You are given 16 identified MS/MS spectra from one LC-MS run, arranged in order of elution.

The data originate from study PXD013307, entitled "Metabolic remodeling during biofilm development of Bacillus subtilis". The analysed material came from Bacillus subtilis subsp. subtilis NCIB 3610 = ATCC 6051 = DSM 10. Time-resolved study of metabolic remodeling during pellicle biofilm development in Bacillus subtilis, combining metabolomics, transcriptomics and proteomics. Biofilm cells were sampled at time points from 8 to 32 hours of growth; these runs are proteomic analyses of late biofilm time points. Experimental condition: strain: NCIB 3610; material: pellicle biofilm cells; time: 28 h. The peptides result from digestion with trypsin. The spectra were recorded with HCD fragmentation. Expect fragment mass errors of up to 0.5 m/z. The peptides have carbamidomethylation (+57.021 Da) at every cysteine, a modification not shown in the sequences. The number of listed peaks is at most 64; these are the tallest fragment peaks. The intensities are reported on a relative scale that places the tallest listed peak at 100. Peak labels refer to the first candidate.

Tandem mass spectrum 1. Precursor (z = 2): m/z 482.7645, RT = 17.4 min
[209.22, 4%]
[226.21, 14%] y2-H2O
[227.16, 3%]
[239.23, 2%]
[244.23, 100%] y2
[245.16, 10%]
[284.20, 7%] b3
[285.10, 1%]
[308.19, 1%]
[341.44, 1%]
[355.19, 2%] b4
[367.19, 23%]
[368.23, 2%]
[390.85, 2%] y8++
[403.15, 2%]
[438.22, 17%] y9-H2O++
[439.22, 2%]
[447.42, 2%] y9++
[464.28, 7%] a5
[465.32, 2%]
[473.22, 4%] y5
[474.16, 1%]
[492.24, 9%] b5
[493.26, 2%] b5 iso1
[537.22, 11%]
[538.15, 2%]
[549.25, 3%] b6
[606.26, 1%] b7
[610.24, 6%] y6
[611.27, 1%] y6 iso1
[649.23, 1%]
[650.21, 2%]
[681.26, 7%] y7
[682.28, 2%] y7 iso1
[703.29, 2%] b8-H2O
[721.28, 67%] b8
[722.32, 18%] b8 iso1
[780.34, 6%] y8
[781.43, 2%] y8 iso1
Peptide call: ALVAHGGDPK
Confidence: near certain

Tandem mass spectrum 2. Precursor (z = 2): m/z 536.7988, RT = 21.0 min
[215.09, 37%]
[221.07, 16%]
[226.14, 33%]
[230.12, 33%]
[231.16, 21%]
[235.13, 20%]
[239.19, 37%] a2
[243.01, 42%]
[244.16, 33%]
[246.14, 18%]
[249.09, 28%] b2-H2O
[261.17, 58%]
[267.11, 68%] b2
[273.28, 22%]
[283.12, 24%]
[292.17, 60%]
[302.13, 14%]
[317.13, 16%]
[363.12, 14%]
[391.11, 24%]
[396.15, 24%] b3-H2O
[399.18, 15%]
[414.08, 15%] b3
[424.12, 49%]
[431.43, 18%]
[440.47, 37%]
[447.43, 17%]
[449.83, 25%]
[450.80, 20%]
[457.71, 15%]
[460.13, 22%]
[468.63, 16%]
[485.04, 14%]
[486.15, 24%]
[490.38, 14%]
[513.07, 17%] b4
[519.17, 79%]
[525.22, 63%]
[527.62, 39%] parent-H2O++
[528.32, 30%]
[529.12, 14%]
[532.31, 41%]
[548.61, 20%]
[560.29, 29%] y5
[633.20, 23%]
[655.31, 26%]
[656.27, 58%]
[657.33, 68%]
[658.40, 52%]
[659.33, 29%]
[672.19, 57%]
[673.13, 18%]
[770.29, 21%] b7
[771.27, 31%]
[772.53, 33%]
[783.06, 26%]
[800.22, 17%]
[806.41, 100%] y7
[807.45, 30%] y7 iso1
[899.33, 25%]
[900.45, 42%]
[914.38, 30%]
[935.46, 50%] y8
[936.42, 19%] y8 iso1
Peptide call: HEFVLSGKR
Confidence: near certain

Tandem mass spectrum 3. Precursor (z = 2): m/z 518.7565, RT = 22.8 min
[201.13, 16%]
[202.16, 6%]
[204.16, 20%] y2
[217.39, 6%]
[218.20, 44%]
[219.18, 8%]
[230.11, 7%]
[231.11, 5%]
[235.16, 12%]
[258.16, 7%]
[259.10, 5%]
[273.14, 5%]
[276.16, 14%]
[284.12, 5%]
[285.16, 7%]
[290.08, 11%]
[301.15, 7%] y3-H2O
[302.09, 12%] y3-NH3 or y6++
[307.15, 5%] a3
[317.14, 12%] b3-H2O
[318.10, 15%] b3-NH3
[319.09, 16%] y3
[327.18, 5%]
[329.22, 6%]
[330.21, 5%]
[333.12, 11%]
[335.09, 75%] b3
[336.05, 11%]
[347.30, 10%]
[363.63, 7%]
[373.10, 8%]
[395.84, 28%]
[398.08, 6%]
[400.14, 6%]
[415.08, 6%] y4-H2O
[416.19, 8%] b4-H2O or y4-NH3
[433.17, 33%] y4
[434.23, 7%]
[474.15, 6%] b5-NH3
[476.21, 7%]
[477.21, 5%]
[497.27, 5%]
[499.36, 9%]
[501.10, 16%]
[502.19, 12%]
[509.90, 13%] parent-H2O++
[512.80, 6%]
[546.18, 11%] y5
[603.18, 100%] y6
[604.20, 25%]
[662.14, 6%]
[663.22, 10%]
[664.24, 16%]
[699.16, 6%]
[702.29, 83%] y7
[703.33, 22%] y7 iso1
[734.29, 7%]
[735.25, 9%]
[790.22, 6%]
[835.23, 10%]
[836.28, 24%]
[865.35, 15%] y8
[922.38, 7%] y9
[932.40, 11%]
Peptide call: NGYVGINDGK
Confidence: near certain

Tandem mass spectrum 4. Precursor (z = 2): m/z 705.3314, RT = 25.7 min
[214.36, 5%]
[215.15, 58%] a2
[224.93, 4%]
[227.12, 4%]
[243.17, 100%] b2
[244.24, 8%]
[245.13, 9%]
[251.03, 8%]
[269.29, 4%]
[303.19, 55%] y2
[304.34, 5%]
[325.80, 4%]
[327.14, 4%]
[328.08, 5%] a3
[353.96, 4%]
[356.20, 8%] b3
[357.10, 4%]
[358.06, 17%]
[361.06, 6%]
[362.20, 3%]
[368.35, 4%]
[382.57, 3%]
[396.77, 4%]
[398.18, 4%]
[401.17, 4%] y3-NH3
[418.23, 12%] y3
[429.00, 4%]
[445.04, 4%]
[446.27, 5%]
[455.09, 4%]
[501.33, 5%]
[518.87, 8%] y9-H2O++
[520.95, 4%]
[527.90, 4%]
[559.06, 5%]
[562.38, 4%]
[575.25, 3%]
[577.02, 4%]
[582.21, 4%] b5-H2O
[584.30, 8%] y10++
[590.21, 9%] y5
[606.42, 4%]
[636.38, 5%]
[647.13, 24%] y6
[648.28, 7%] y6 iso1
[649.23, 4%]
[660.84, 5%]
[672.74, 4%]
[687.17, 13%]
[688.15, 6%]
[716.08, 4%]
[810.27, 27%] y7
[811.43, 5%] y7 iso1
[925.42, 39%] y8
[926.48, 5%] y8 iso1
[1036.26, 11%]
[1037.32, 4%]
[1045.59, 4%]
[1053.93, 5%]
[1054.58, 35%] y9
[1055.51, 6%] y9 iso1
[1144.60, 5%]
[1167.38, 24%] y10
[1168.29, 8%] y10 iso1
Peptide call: LEIEDYGGDDKR
Confidence: near certain

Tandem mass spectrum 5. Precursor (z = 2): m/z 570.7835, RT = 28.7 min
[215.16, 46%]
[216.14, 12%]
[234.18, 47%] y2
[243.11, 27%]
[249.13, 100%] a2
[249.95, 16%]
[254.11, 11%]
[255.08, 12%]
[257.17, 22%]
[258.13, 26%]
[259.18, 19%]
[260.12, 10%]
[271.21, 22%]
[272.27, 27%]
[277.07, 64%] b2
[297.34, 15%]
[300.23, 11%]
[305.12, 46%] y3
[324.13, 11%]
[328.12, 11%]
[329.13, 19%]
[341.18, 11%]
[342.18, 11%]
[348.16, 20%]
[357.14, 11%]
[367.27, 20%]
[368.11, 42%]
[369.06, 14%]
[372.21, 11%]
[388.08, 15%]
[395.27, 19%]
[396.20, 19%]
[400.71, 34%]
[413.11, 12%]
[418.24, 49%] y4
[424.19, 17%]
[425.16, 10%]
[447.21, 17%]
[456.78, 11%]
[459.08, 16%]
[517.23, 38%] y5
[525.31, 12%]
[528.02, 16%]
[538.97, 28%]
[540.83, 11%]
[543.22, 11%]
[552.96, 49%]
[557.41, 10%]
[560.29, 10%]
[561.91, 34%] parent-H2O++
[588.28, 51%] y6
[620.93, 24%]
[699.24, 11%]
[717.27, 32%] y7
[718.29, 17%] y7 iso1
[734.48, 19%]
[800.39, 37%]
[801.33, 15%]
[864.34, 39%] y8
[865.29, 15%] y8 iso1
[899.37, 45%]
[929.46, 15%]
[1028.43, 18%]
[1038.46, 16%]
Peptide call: FEM(ox)EAVLASK
Confidence: near certain

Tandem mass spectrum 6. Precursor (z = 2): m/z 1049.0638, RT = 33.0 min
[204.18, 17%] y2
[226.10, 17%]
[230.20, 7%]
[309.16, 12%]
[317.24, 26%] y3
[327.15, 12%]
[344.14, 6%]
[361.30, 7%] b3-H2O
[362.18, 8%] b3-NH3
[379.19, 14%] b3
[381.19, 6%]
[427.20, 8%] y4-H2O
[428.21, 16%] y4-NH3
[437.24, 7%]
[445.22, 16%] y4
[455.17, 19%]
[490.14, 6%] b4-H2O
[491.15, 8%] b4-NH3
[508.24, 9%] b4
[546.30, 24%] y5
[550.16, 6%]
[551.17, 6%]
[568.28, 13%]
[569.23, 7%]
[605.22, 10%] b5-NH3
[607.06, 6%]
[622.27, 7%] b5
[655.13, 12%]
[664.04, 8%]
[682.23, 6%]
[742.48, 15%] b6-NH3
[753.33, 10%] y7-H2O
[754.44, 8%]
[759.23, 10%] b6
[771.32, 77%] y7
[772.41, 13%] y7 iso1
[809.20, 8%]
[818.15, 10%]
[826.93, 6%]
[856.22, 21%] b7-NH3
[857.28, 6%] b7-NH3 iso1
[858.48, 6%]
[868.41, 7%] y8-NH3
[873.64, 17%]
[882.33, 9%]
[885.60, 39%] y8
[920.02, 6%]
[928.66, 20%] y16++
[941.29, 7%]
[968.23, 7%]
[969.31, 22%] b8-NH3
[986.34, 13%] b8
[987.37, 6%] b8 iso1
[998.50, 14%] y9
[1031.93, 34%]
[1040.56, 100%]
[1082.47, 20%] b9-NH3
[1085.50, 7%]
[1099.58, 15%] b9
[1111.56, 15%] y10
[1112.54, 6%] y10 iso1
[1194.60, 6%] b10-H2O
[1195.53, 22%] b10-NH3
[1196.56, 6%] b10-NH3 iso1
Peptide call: QLHENHNILLNPQTQLGK
Confidence: near certain

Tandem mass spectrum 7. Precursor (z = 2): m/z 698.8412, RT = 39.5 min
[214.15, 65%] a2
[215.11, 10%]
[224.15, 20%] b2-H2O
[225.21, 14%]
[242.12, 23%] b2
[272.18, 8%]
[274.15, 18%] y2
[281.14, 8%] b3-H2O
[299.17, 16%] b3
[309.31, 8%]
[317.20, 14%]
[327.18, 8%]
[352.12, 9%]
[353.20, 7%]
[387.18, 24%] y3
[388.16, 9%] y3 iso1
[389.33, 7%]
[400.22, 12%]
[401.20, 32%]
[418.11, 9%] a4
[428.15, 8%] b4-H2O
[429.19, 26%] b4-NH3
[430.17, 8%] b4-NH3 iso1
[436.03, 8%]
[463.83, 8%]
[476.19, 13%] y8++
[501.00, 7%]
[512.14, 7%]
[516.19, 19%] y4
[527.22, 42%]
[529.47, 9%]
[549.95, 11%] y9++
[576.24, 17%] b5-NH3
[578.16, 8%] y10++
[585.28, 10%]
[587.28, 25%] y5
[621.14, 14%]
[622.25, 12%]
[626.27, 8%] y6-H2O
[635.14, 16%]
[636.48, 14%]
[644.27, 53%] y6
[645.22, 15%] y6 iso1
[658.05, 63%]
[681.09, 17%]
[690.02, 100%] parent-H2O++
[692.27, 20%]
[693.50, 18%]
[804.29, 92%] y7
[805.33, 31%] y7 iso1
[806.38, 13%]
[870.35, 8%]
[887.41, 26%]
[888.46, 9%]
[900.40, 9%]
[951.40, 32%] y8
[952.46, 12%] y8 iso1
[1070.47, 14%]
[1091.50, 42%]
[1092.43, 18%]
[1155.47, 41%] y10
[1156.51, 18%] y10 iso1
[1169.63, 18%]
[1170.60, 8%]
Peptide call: QLGFM(ox)CGAELVR
Confidence: near certain

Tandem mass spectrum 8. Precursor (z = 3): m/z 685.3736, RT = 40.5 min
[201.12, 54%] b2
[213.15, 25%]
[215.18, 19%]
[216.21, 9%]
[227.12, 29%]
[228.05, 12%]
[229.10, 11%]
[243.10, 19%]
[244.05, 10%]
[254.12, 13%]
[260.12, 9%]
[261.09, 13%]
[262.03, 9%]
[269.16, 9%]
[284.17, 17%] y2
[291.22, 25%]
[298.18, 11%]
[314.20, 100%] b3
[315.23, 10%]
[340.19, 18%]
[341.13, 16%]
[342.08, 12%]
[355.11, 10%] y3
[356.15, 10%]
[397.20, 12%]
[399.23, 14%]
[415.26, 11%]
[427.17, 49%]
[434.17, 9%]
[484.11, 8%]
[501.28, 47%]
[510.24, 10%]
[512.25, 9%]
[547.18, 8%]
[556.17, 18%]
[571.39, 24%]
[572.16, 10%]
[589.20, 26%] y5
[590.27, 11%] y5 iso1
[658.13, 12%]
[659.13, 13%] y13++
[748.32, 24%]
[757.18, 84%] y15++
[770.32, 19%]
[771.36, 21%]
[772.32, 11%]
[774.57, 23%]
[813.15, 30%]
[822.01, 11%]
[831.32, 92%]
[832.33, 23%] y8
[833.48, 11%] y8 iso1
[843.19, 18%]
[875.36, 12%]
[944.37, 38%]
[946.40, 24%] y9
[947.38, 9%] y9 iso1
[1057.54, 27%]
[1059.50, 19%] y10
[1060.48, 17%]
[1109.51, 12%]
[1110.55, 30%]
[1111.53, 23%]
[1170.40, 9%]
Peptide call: TVIVEPVGSILNGGEPHAHK
Confidence: near certain

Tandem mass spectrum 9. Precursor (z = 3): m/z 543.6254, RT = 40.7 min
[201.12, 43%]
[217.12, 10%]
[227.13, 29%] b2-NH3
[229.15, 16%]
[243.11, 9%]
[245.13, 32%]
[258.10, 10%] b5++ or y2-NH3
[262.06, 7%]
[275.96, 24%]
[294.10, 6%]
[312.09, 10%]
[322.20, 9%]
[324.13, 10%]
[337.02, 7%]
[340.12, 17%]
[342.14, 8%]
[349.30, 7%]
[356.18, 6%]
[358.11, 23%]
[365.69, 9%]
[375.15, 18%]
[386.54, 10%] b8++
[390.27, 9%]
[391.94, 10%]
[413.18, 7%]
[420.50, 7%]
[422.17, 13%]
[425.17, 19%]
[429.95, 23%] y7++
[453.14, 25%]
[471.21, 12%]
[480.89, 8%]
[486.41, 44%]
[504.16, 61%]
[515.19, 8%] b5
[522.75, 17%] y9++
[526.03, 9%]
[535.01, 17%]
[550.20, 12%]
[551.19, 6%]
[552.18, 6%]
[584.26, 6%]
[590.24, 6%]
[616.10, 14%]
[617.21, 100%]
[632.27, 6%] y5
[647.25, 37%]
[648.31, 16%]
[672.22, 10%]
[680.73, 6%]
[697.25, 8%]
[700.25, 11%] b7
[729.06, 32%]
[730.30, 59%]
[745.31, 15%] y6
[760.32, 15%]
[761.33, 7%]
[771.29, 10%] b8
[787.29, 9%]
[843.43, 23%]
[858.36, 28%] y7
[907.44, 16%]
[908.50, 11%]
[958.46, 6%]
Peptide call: RSVDGANAILDELQK
Confidence: very likely

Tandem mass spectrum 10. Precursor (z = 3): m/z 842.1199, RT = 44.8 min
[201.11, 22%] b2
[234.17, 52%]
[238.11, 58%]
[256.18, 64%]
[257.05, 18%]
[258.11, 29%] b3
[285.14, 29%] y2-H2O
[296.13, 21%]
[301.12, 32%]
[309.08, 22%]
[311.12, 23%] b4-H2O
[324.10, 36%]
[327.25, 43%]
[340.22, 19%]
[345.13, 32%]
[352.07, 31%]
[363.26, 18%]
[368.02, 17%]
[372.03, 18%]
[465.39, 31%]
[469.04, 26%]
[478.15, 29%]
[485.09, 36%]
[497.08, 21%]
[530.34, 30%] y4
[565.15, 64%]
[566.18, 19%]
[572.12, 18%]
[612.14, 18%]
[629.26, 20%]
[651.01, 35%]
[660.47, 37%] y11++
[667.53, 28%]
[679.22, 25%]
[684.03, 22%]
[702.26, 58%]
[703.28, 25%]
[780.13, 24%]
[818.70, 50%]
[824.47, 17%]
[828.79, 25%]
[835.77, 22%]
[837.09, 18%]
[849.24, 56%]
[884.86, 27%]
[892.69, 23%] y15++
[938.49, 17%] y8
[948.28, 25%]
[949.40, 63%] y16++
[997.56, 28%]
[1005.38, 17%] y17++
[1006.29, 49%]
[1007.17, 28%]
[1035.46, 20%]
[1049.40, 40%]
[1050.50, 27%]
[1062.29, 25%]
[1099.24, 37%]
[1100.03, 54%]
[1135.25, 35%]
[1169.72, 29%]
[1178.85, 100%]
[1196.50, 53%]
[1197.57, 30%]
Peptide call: EAGAGELLLTHLPHFGVHDNLRK
Confidence: very likely

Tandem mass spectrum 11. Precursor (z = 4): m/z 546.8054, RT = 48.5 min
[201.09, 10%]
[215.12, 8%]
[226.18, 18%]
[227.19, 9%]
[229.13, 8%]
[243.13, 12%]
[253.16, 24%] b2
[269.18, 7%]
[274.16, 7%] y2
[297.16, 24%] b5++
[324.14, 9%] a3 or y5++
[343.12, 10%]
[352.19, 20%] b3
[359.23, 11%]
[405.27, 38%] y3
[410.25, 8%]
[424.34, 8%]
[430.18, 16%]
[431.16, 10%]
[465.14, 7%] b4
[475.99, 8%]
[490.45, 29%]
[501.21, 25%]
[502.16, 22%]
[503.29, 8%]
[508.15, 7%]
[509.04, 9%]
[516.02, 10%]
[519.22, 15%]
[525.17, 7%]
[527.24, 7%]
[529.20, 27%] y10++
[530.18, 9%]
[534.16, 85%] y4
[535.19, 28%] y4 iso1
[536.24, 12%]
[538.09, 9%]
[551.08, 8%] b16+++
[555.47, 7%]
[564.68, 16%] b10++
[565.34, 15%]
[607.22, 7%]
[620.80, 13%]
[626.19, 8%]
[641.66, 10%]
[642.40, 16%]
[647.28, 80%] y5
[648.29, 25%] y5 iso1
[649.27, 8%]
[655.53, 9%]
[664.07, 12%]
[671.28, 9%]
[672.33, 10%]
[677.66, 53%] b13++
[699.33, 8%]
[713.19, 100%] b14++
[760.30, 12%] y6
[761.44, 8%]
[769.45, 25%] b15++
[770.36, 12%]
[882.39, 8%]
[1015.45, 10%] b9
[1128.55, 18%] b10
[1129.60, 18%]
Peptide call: DHVIKGEHVLPGAALLEMVR
Confidence: near certain

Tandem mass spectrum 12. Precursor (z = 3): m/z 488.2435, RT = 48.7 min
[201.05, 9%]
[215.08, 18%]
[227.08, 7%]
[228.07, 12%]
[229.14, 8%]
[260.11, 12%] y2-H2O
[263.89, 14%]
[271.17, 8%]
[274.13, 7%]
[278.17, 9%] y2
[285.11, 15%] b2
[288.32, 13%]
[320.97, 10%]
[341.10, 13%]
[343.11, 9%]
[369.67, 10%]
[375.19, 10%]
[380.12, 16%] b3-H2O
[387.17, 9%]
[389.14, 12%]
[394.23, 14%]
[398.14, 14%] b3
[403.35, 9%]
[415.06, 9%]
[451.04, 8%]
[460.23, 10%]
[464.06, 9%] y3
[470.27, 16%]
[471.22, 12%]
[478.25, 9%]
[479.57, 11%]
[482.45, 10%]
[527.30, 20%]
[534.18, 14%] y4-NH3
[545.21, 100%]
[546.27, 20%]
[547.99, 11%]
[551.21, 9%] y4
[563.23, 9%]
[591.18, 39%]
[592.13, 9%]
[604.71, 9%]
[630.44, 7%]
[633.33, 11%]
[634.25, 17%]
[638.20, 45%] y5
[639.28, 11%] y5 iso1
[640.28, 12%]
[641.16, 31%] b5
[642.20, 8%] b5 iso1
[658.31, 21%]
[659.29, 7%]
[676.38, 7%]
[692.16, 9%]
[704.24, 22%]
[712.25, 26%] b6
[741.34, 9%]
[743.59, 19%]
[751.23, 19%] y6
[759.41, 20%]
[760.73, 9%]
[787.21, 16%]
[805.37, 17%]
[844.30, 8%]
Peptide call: HFIQDALSSWMK
Confidence: near certain

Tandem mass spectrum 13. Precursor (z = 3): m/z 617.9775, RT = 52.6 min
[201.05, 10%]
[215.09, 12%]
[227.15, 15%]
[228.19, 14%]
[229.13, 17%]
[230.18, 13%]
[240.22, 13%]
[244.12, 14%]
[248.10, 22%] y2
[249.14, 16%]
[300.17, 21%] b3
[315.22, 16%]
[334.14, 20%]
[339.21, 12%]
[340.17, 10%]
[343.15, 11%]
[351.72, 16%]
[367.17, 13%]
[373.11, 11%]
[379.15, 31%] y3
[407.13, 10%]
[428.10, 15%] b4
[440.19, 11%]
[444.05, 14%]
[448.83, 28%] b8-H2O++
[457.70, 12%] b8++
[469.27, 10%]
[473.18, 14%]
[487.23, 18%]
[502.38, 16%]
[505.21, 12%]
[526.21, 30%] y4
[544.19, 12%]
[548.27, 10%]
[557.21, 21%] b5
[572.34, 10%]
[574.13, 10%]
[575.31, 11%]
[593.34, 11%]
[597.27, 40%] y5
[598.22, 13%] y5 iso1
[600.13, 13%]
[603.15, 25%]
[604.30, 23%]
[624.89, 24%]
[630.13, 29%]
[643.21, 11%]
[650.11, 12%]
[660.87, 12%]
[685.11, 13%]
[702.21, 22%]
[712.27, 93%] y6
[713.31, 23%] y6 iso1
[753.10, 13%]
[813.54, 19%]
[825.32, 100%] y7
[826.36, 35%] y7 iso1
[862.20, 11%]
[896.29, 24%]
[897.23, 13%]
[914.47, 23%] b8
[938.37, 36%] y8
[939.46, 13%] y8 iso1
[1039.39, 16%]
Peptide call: LADQEQQTLIDAFMTK
Confidence: near certain

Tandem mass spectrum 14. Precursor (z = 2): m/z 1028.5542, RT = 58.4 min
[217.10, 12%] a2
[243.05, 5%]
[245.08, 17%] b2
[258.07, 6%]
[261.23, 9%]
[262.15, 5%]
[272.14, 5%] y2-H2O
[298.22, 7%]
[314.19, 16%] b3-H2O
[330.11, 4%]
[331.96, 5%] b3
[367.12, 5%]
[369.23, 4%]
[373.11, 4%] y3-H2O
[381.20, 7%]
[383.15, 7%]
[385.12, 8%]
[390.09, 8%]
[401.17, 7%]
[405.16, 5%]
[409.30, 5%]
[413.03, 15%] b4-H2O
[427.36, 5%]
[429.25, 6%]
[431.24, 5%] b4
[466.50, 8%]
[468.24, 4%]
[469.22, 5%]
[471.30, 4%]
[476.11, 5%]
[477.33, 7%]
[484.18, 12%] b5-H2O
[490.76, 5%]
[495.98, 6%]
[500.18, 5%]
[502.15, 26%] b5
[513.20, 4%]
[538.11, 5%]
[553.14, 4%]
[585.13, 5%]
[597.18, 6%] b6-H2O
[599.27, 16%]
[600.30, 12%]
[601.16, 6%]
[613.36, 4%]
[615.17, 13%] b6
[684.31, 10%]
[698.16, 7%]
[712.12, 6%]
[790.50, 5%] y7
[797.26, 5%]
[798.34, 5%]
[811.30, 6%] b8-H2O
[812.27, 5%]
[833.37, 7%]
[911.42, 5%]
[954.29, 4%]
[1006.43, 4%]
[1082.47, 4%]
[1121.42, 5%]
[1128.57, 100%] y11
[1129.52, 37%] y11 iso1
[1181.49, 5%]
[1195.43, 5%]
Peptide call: DESVAILTVPAVAAQSITDR
Confidence: very likely

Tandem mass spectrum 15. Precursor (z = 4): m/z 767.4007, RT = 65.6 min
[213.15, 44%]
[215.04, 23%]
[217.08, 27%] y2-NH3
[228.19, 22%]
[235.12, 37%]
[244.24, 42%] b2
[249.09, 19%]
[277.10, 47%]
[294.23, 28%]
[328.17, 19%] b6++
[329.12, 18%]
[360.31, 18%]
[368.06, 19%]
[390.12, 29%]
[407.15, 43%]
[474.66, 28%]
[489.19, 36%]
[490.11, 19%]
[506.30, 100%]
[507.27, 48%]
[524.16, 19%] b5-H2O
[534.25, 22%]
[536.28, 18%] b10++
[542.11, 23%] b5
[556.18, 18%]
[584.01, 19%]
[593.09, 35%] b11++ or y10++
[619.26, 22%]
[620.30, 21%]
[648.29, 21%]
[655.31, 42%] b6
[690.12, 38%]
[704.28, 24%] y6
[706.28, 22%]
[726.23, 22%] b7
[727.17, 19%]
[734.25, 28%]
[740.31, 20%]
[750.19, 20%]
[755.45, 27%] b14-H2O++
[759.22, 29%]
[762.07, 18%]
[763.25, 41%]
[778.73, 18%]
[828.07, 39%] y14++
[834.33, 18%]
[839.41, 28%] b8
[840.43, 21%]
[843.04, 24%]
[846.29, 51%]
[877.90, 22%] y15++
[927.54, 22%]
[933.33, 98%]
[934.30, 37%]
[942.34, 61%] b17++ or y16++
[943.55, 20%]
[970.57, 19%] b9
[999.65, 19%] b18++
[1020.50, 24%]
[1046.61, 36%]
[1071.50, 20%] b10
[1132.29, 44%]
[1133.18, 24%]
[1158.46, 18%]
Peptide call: KDIGQLALMTIEVDQNIDDHILDELSK
Confidence: near certain

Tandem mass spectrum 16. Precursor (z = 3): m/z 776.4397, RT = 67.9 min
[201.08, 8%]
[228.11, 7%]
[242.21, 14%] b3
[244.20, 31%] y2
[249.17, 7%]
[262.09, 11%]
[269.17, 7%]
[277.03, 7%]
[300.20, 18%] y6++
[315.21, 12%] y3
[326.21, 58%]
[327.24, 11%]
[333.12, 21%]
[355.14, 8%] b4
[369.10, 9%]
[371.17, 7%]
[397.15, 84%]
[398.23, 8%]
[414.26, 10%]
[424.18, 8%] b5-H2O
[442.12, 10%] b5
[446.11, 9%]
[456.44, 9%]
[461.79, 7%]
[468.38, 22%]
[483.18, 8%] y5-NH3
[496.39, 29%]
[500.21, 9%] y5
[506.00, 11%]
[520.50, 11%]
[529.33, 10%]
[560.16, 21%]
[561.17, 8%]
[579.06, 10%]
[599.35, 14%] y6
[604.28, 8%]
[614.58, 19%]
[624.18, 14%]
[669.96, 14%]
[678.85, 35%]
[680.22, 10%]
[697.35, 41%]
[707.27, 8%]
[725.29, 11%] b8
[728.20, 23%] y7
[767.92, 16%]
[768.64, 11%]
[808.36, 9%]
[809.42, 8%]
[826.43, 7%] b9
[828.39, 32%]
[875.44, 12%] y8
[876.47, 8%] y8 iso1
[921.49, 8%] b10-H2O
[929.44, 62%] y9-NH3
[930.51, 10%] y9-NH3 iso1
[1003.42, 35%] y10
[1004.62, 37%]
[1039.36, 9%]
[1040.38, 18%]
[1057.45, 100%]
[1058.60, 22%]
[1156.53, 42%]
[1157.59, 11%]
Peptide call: IAGLSLGLTIAQSVGAFEVNAAPK
Confidence: near certain